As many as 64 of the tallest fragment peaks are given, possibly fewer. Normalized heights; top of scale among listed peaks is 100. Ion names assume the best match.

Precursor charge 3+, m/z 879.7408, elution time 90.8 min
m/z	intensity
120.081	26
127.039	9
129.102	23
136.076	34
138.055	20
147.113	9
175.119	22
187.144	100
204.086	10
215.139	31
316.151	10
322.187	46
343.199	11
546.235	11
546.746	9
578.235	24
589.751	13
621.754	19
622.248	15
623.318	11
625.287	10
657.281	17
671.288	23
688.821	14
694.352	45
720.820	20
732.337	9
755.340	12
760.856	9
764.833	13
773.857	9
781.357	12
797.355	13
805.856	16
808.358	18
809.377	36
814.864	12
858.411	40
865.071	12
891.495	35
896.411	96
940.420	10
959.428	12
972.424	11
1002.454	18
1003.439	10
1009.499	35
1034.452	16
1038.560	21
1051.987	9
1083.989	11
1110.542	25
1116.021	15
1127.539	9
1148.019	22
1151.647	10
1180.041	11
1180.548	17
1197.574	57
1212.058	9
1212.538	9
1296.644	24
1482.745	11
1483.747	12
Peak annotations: y1 +R = 175.12 | y2 +F = 322.19 | y5 +TAE = 623.32 | y6 +A = 694.35 | y7 +D = 809.38 | y8 +S = 896.41 | y9 +I = 1009.50 | y10 +T = 1110.54 | y11 +S = 1197.57 | y12 +V = 1296.64 | y14 +SV = 1482.75 | y19++ = 1034.45 | y20++ +V = 1083.99 | y22++ +GA = 1148.02 | y23++ +Q = 1212.06 | b2 +TL = 215.14 | b3 +Q = 343.20 | y11-NH3 = 1180.55 | y19-CH4SO++ = 1002.45 | y20-CH4SO++ = 1051.99 | y22-CH4SO++ = 1116.02 | y23-CH4SO++ = 1180.04 | a2 = 187.14 | prec-CH4SO+++ = 858.41 | ISD internal = 316.15 | F immonium = 120.08 | y14 isotope = 1483.75
Proposed sequence: TLQGAVSPM[Oxidation]TDSVVSTISDATAEFR with a potassium ion in place of a proton (+37.956 Da) (unlocalised), fairly confident
Source protein: Apolipoprotein A-I (LOC127362115, A0A8P4GDQ8)

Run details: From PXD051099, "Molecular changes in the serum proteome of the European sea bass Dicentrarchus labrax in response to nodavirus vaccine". Organism: Dicentrarchus labrax. Sample details: material: blood serum. Enzymatic digestion was performed using trypsin. Spectra from Orbitrap Exploris 480.